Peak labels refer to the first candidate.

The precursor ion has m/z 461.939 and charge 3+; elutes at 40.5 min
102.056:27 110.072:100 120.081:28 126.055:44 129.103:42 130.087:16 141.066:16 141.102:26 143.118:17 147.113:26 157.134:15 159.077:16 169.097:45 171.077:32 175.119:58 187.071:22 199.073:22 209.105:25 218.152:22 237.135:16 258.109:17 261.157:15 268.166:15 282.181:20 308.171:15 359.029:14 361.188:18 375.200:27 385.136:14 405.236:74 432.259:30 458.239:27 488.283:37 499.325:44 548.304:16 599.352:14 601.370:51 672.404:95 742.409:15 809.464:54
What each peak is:
- imm E, 102.056
- imm F, 120.081
- a1, 129.103
- y1-NH3, 130.087
- y1, 147.113
- y2, 218.152
- b2-NH3, 268.166
- b3, 432.259
- y5, 499.325
- y7, 742.409
Candidate peptides:
- (+57.02)-VKFPINEPAIAK [doubtful]
- (+57.02)-VKFPINEPALAK [doubtful]
- VK(+57.02)FPINEPAIAK [doubtful]
Precursor neutral mass: 1382.795 Da

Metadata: Sampled organism(s): Streptomyces peucetius subsp. caesius. Proteolysis: trypsin. Data were collected with HCD fragmentation on Q Exactive HF.